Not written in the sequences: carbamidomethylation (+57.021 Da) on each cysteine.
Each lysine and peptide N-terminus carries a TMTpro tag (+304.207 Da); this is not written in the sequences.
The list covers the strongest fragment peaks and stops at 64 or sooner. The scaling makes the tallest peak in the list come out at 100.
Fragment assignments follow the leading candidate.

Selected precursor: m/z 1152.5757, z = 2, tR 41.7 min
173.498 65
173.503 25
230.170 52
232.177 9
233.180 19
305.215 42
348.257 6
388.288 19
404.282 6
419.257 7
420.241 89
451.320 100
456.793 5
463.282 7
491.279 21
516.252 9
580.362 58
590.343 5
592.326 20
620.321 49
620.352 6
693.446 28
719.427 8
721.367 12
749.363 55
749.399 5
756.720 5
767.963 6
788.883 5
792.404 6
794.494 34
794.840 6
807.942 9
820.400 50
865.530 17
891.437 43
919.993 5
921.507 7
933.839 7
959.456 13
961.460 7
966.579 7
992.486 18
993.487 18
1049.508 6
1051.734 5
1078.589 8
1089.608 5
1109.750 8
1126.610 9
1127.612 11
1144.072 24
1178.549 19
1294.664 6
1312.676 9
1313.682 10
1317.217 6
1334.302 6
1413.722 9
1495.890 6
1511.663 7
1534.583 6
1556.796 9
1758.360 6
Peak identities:
  451.320 y1
  420.241 b1
  580.362 y2
  749.363 b4
  820.400 b5
  620.321 b3
  891.437 b6
  305.215 intact tag
  794.494 y4
  693.446 y3
  1144.072 precursor-NH3++
  491.279 b2
  592.326 a3
  1178.549 b9
  993.487 b7 M+1
  992.486 b7
  865.530 y5
  721.367 a4
  1127.612 y7 M+1
  1313.682 y9 M+1
  1126.610 y7
  1312.676 y9
  1413.722 y10
  463.282 a2
  966.579 y6
  1049.508 b8
  792.404 a5
  1294.664 y9-H2O
Candidates: {"DAEEAATGECTATLEK": 0.99}
PTMs: only the fixed ones
Matched intensity: 67%
Measured neutral mass: 2303.137 Da
Stretches of unproven order: none

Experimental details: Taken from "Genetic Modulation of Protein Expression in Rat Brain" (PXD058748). Organism of origin: Rattus norvegicus. The sample: material: whole brain. The protease used was trypsin. Note that the data were acquired on Orbitrap Fusion with HCD fragmentation.